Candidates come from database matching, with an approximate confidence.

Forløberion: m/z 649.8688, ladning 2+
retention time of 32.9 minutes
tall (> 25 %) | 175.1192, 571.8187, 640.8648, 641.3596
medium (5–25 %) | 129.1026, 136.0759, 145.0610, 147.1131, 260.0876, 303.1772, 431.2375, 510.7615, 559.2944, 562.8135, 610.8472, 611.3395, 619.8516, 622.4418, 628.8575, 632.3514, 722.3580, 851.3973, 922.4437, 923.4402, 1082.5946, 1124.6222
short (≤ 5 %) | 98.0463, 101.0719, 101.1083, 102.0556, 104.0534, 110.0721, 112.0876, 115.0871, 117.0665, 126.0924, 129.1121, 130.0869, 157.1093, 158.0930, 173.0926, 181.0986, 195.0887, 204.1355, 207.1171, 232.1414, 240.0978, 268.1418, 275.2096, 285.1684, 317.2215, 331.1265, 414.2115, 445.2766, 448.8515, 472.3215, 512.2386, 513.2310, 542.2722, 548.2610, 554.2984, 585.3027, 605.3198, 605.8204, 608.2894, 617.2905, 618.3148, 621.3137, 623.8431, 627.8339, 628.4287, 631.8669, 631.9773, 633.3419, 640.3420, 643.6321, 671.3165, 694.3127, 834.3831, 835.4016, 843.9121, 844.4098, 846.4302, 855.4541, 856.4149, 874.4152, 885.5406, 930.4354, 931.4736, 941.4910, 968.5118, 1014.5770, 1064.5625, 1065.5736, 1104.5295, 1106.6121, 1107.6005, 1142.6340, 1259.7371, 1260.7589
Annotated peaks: 175.12 -> y1 +R, 628.43 -> y5, 885.54 -> y7 +QE, 1014.58 -> y8 +E, 285.17 -> b2 +QR, 414.21 -> b3 +E, 542.27 -> b4 +Q, 671.32 -> b5 +E, 968.51 -> b8 +IAL, 1124.62 -> b9 +R, 562.81 -> b9^2, 157.11 -> y1-H2O, 158.09 -> y1-NH3, 268.14 -> b2-NH3, 1106.61 -> b9-H2O, 1107.60 -> b9-NH3, 554.30 -> b9-NH3^2, 101.07 -> a1, 640.86 -> prec-H2O^2, 641.36 -> prec-NH3^2, 102.06 -> E immonium, 112.09 -> R-NH3 immonium
Match: QREQEIALRR [secure, 98%]
Calculated monoisotopic mass: 1297.7215 Da
Mass error: +1.2 ppm
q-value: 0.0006
Observed mass: 1297.723 Da
Order not fixed by the main ion series: Q1-R2, I6-L8

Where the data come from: The study covers Homo sapiens and Mus musculus. Digested with trypsin. Mass spectrometer used: Q Exactive.